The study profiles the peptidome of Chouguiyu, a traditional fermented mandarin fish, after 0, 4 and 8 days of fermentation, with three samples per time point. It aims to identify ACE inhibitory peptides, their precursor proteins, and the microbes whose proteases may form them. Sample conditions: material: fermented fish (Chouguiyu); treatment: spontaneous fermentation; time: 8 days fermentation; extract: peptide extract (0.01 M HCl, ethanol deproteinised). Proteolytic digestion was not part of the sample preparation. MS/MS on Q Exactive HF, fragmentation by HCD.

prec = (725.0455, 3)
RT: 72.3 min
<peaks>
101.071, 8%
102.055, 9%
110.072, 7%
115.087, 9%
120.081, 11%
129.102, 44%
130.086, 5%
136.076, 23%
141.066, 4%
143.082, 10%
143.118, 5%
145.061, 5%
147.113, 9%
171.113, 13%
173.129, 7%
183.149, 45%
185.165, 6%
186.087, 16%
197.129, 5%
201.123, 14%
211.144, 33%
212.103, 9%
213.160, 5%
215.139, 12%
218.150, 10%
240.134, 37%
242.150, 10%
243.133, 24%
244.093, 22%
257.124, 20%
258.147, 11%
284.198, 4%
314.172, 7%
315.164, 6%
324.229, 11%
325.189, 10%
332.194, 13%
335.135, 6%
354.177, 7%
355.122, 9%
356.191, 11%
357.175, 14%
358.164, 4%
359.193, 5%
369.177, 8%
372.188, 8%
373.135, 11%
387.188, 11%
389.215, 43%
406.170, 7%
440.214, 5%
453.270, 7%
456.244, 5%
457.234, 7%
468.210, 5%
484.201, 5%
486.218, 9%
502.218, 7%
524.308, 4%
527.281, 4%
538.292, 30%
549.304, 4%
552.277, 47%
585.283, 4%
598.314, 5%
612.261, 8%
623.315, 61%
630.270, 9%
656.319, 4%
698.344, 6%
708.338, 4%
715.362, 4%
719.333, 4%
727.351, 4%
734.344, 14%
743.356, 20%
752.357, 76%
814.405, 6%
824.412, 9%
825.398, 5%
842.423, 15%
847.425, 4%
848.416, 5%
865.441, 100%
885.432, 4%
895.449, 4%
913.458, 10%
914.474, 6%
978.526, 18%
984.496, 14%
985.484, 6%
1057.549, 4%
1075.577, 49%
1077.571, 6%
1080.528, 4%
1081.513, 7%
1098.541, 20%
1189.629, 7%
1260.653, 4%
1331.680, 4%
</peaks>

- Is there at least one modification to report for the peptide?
  No, there is none to report.

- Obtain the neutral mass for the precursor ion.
  2172.115 Da, i.e. (m/z − 1.00728) × 3.

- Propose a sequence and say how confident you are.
  - GSLEDQIVAANPLLEAYGNAK (99%)

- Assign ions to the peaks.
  {"y1": 147.113, "y2": 218.150, "y3": 332.194, "y4": 389.215, "y5": 552.277, "y6": 623.315, "y7": 752.357, "y8": 865.441, "y9": 978.526, "y10": 1075.577, "y10++": 538.292, "y11": 1189.629, "y12": 1260.653, "b2": 145.061, "b3": 258.147, "b4": 387.188, "b5": 502.218, "b6": 630.270, "b7": 743.356, "b8": 842.423, "b9": 913.458, "b10": 984.496, "b11": 1098.541, "y1-H2O": 129.102, "y1-NH3": 130.086, "y2-NH3": 201.123, "y3-NH3": 315.164, "y4-NH3": 372.188, "y7-H2O": 734.344, "y8-H2O": 847.425, "y8-NH3": 848.416, "b3-H2O": 240.134, "b4-H2O": 369.177, "b5-H2O": 484.201, "b6-H2O": 612.261, "b8-H2O": 824.412, "b8-NH3": 825.398, "b9-H2O": 895.449, "b11-H2O": 1080.528, "b11-NH3": 1081.513, "a4": 359.193, "a7": 715.362, "int. AA-CO": 115.087, "int. AA": 143.082, "int. VA-CO": 143.118, "int. VA": 171.113, "int. PL-CO": 183.149, "int. IV-CO": 185.165, "int. AN": 186.087, "int. PL": 211.144, "int. NP": 212.103, "int. IV": 213.160, "int. LE-CO": 215.139, "int. QI": 242.150, "int. LE": 243.133, "int. DQ": 244.093, "int. AAN": 257.124, "int. IVA": 284.198, "int. LEA": 314.172, "int. PLL": 324.229, "int. NPL": 325.189, "int. YGN": 335.135, "int. AANP": 354.177, "int. EDQ-H2O": 355.122, "int. VAAN": 356.191, "int. DQI": 357.175, "int. EDQ": 373.135, "int. AYGN": 406.170, "int. PLLE": 453.270, "int. DQIV": 456.244, "int. LEDQ": 486.218, "int. PLLEA": 524.308, "Q immonium": 101.071, "E immonium": 102.055, "Y immonium": 136.076}

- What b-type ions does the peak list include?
  b2, b3, b4, b5, b6, b7, b8, b9, b10 and b11.

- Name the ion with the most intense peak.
  What appears at m/z 865.441 is y8, namely the last 8 residues (LEAYGNAK), charge 1+.

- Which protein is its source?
  Fast skeletal muscle myosin heavy chain isoform 1 (G0YU48), residues 216 to 236; it is shared, with other genes numbering 3.